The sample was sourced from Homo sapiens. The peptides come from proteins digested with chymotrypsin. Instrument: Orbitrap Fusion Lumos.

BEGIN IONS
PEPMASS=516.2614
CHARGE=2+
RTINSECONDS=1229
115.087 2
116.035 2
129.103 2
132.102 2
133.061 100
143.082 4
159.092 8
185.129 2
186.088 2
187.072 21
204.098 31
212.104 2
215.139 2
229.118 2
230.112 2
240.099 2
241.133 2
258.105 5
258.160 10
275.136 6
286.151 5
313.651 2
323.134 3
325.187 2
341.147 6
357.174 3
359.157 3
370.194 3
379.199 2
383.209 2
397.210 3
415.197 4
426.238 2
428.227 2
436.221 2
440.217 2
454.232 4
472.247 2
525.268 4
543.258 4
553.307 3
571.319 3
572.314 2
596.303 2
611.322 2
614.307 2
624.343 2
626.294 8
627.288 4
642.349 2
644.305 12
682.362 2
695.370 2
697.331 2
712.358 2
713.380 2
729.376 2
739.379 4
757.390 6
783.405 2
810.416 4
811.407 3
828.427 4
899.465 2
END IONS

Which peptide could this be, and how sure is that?
WVQETLAAN (prob. 0.99)

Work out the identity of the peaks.
133.06 -> y1; 204.10 -> y2; 187.07 -> y2-NH3; 644.31 -> b5; 258.16 -> a2; 159.09 -> imm(W); 626.29 -> b5-H2O; 341.15 -> internal QET-H2O; 275.14 -> y3; 757.39 -> b6; 543.26 -> b4; 828.43 -> b7; 143.08 -> internal AA; 739.38 -> b6-H2O; 810.42 -> b7-H2O; 811.41 -> b7-NH3; 359.16 -> internal QET; 116.04 -> y1-NH3; 215.14 -> internal TL; 115.09 -> internal AA-CO; 185.13 -> internal LA; 899.47 -> b8; 186.09 -> y2-H2O